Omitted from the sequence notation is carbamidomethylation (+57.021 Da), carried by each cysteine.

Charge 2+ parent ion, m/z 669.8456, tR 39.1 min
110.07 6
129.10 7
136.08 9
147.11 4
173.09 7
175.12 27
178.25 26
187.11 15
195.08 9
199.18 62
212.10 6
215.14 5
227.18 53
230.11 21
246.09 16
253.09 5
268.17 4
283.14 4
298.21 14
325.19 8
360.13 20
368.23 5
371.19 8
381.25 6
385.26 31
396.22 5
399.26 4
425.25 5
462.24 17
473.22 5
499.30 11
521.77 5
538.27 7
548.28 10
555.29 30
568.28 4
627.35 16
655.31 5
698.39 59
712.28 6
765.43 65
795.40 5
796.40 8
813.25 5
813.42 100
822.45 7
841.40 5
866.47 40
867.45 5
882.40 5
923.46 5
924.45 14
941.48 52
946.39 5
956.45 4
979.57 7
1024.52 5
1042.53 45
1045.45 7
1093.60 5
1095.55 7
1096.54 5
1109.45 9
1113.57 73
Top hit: MNNITPIPPGER
How sure: almost certain, 99%
Other possibilities: none
Modifications: none
Bond coverage: 6 of 11
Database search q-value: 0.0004
Precursor neutral mass: 1337.677 Da
Residues whose order the peaks leave open: M1-N2, P6-I7, P8-E11
Identified fragments: {"y(1)": 175.12, "b(2)": 246.09, "b(3)": 360.13, "b(4)": 473.22, "y(5)-NH3": 538.27, "y(5)": 555.29, "y(7)": 765.43, "y(8)": 866.47, "y(9)": 979.57, "y(10)": 1093.60}

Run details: Source species: Moorella thermoacetica ATCC 39073. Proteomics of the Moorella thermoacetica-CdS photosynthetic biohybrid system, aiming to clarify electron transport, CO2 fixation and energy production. Recorded for this sample: strain: ATCC 39073. Digested with trypsin. The peptide ions were fragmented by HCD; the mass spectrometer was Orbitrap Fusion Lumos.